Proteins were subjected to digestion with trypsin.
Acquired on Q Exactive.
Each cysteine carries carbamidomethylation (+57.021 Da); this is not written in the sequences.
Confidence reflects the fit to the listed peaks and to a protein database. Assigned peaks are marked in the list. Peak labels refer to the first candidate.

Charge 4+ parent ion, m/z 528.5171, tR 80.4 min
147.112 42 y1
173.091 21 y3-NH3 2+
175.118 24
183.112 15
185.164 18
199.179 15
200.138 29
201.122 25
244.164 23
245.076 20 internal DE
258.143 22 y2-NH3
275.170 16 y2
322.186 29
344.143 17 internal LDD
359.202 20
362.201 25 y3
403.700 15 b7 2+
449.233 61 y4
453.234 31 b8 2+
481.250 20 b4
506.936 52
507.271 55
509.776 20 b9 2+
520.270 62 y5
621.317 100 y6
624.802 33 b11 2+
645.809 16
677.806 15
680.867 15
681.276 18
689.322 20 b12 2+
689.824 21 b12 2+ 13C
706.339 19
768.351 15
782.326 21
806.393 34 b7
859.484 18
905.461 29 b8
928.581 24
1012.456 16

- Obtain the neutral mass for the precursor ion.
  Mass (neutral) 2110.039 Da, computed as (m/z − 1.00728) × 4.

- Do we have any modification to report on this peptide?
  None to report.

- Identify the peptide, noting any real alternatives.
  1) KHNTPPMVLDDELTASSQK [0.99]